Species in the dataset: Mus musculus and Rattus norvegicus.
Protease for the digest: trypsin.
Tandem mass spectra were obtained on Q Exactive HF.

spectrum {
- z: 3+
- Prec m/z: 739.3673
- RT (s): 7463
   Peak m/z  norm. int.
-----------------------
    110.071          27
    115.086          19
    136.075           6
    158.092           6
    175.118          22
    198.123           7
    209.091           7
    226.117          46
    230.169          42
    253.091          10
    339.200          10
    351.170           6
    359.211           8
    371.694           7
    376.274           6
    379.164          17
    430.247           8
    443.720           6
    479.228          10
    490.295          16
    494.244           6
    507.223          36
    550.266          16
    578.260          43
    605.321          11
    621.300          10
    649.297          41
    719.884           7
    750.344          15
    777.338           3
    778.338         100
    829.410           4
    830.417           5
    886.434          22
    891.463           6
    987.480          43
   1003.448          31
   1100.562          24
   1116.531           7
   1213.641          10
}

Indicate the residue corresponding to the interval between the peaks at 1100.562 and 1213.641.
Measured gap 113.079 versus residue mass 113.084: a match to leucine or isoleucine (L/I).

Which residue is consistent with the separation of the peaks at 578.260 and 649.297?
That is a gap of 71.037, so it matches alanine (A) (residue mass 71.037).

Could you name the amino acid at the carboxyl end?
The residue is arginine (R).

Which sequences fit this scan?
[+229.1629]-C[+45.9877]QAAEPQIITGSHDTTIR, probability 99%

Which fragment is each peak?
| m/z | ion |
|---|---|
| 110.071 | immonium H |
| 158.092 | y1-NH3 |
| 175.118 | y1 |
| 198.123 | int PQ-CO |
| 226.117 | int PQ |
| 230.169 | intact tag |
| 253.091 | int HD |
| 339.200 | int PQI |
| 351.170 | a1 |
| 371.694 | y6^2 |
| 379.164 | b1 |
| 443.720 | y8^2 |
| 479.228 | a2 |
| 490.295 | y4 |
| 494.244 | y9^2 |
| 507.223 | b2 |
| 550.266 | a3 |
| 578.260 | b3 |
| 605.321 | y5 |
| 621.300 | a4 |
| 649.297 | b4 |
| 719.884 | y13^2 |
| 750.344 | a5 |
| 778.338 | b5 |
| 829.410 | y7 |
| 886.434 | y8 |
| 987.480 | y9 |
| 1003.448 | b7 |
| 1100.562 | y10 |
| 1116.531 | b8 |
| 1213.641 | y11 |

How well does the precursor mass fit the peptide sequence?
Computed m/z 739.3716, giving -5.8 ppm error.